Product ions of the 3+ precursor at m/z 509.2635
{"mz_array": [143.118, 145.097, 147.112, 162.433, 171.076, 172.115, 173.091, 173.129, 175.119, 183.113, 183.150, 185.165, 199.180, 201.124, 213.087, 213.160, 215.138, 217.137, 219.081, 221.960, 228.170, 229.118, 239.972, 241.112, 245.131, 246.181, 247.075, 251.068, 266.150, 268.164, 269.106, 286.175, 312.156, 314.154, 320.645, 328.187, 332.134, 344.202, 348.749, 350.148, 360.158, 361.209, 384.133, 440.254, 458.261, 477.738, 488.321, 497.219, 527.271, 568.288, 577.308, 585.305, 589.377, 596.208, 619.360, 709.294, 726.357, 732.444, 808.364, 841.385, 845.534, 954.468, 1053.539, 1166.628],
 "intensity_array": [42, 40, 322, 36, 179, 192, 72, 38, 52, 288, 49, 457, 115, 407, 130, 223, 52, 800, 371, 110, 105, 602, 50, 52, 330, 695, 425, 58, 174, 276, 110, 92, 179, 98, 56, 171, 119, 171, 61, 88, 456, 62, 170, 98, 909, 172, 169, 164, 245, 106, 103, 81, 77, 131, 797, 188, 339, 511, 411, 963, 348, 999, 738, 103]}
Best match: LDMIVIDMHPDVK
Confidence: almost certain
Modified residues: none; Monoisotopic mass: 1524.7680 Da; Error: +0.4 ppm; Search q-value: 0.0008; Observed mass: 1524.769 Da; Order not shown by the fragments: L1-D2, M8-H9
Interpreted peaks: y1 147.112, int. IV-CO 185.165, a2 201.124, int. PD 213.087, int. IV 213.160, int. MI-CO 217.137, int. DM-CO 219.081, y2-H2O 228.170, b2 229.118, int. MH-CO 241.112, int. MI 245.131, y2 246.181, int. DM 247.075, int. MH 269.106, int. PDV 312.156, int. VID 328.187, int. MIV 344.202, int. HPD 350.148, b3 360.158, y3 361.209, int. DMH 384.133, y4-H2O 440.254, y4 458.261, y8++ 477.738, int. IDMH 497.219, y9++ 527.271, y5-H2O 577.308, y6 726.357, y7 841.385, y8 954.468, y9 1053.539, y10 1166.628
Probable co-eluting peptide: ATLIMVLTR (2+, m/z 509.31): b2 173.091, y1 175.119, b3 286.175, y4 488.321, y5 619.360, y6 732.444

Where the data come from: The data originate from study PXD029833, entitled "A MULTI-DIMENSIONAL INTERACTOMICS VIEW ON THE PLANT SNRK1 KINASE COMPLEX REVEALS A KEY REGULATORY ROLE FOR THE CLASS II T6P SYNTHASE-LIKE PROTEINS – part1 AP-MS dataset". This sample is of Arabidopsis thaliana origin. Proteins were cut into peptides with trypsin.